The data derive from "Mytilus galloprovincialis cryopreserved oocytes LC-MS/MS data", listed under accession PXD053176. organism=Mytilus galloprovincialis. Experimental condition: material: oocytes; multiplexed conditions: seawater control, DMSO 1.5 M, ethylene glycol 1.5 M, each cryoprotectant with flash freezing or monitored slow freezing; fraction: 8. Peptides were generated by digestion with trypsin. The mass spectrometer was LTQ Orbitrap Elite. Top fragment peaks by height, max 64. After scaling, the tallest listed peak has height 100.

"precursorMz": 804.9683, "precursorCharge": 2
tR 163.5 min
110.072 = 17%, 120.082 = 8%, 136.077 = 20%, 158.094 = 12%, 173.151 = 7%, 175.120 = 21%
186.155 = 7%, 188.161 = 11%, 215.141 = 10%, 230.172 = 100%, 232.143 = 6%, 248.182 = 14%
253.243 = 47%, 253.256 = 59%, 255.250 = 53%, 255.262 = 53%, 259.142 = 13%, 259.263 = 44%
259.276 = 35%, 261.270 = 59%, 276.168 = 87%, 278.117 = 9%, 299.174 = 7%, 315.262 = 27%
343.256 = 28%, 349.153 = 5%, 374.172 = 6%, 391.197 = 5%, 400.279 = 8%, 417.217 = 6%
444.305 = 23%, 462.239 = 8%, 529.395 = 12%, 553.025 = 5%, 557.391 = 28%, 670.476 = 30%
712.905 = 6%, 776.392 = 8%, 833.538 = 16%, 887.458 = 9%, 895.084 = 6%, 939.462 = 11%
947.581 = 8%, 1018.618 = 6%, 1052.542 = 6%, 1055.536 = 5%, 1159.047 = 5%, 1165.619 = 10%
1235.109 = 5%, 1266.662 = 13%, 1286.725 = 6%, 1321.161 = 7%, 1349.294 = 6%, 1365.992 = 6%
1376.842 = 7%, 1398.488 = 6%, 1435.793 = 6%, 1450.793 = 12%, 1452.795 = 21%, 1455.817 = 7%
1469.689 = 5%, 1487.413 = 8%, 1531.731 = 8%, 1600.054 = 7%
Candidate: (tmt)-ITLIYNALSDTR
P(correct): 99%
Mods: a TMT 6/10/11-plex tag on the N-terminus
Mass error: +8.4 ppm
Intensity explained: 45%
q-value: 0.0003
Observed mass: 1607.922 Da
Stretches of unproven order: L8-S9
Matched peaks: 175.120 y1 | 276.168 y2 | 391.197 y3 | 776.392 y7 | 939.462 y8 | 1052.542 y9 | 1165.619 y10 | 343.256 b1 | 444.305 b2 | 557.391 b3 | 670.476 b4 | 833.538 b5 | 947.581 b6 | 1018.618 b7 | 158.094 y1-NH3 | 259.142 y2-NH3 | 374.172 y3-NH3 | 315.262 a1 | 529.395 a3 | 299.174 int(NAL) | 349.153 int(YNA) | 462.239 int(IYNA) | 136.077 imm Y | 230.172 intact tag